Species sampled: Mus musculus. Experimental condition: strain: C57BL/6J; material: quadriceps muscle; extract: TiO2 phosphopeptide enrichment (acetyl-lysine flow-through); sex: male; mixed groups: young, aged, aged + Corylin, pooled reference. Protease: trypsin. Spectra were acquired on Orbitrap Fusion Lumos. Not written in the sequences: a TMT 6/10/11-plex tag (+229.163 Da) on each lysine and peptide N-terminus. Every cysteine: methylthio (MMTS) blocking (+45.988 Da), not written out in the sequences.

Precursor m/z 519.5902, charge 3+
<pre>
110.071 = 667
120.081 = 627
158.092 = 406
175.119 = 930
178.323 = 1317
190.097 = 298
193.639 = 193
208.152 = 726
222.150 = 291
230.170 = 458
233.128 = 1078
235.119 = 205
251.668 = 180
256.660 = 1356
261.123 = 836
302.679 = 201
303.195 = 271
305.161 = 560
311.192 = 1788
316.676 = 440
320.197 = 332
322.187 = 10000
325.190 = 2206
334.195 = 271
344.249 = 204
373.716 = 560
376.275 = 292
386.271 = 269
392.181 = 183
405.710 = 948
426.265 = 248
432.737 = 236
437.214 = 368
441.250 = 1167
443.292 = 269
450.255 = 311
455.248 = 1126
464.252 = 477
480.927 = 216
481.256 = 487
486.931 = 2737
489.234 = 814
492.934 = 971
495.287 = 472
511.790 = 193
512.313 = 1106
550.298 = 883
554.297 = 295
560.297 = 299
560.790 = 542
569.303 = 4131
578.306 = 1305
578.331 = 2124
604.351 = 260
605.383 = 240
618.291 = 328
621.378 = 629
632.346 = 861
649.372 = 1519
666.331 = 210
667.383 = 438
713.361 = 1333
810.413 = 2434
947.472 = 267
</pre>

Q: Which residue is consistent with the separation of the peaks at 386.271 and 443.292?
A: They sit 57.021 apart, and that matches glycine (G) (residue mass 57.021).

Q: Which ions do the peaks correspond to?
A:
- imm(H), 110.071
- imm(F), 120.081
- y1-NH3, 158.092
- y1, 175.119
- b1 2+, 193.639
- b2 2+, 222.150
- tag ion, 230.170
- PY-CO internal, 233.128
- HP internal, 235.119
- b3-H3PO4 2+, 256.660
- PY internal, 261.123
- y2-NH3, 305.161
- y2, 322.187
- b4-H3PO4 2+, 325.190
- b5-H3PO4 2+, 373.716
- b1, 386.271
- YID internal, 392.181
- y6 2+, 405.710
- b2-NH3, 426.265
- y3, 437.214
- b2, 443.292
- b6-H3PO4 2+, 455.248
- precursor-H3PO4 3+, 486.931
- PYID internal, 489.234
- b7-H3PO4 2+, 511.790
- b3-H3PO4, 512.313
- y4, 550.298
- b8-H3PO4 2+, 569.303
- b8 2+, 618.291
- b4-H3PO4, 649.372
- y5, 713.361
- y6, 810.413
- y7, 947.472

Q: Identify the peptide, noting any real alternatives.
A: RGS(ph)HPYIDFR
ID confidence: 99%

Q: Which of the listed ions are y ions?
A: y1, y2, y3, y4, y5, y6 and y7.